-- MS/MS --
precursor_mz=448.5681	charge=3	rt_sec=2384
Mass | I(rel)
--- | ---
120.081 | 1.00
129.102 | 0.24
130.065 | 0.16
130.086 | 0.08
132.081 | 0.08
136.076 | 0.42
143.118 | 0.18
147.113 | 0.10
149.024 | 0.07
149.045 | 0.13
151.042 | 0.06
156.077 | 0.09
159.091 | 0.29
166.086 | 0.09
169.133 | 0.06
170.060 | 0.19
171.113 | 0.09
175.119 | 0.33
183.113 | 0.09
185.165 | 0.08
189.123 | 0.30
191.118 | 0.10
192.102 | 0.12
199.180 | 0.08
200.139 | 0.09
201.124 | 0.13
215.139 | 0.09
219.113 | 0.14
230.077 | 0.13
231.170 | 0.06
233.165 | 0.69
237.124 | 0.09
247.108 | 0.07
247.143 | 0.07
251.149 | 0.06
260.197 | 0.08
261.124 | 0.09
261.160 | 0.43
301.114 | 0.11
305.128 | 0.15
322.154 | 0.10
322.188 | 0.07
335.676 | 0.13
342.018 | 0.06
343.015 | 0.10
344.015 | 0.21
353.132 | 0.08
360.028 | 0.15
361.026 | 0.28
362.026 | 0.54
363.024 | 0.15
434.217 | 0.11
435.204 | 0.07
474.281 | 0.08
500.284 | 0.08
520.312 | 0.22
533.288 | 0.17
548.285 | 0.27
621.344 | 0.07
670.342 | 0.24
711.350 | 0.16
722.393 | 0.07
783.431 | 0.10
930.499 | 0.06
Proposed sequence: INDAFLHVMQR (99%)
Modifications: none; Formula: C59H94N18O16S; Calculated monoisotopic mass: 1342.6816 Da; Mass error: +0.7 ppm; Cleavages seen: 6 of 10; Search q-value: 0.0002
Fragment assignments:
120.081,imm F
175.119,y1
200.139,a2
301.114,internal-NDA
335.676,y5^2
434.217,y3
533.288,y4
670.342,y5
783.431,y6
930.499,y7

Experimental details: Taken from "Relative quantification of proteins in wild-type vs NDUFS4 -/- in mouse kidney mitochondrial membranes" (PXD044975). The sample was taken from Mus musculus. Experimental condition: material: kidney mitochondrial membranes; genotype: Ndufs4 knockout (-/-); health: Leigh syndrome model; time: age 4-5 weeks. Protease used: trypsin. MS/MS on Q Exactive HF, fragmentation by HCD.